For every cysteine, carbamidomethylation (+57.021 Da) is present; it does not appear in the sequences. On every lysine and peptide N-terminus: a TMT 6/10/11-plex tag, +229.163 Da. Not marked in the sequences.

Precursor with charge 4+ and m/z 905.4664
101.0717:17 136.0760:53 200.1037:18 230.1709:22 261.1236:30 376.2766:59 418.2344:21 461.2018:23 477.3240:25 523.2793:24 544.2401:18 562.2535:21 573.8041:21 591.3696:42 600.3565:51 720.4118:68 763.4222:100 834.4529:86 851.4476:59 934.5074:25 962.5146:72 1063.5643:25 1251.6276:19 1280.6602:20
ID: LQEYAQTTSQALTPYAETISTQLMENTK
Match confidence: fairly confident
Mods: only the fixed ones | Molecular formula: C152[13C]8H258N36[15N]2O54S | Calculated monoisotopic mass: 3617.8540 Da | Precursor error: -4.8 ppm | Share of listed intensity explained: 88% | Cleavages seen: 12 of 27 | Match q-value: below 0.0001 | Protein match: Apolipoprotein A-Ia (apoa1a, O42363) | Position in protein: 73-100 | Neutral mass: 3617.836 Da
Peak assignments: 376.2766 [y1], 477.3240 [y2], 591.3696 [y3], 720.4118 [y4], 851.4476 [y5], 1280.6602 [y9], 600.3565 [b3], 763.4222 [b4], 834.4529 [b5], 962.5146 [b6], 1063.5643 [b7], 1251.6276 [b9], 200.1037 [AQ internal], 261.1236 [PY internal], 461.2018 [PYAE internal], 562.2535 [PYAET internal], 101.0717 [immonium Q], 136.0760 [immonium Y], 230.1709 [cleaved tag]

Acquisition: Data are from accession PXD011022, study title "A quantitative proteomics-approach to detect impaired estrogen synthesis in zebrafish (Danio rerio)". Origin (species): Danio rerio. Recorded for this sample: material: testis; time: 21 days exposure. Protease used: trypsin. Analysis was carried out on Q Exactive.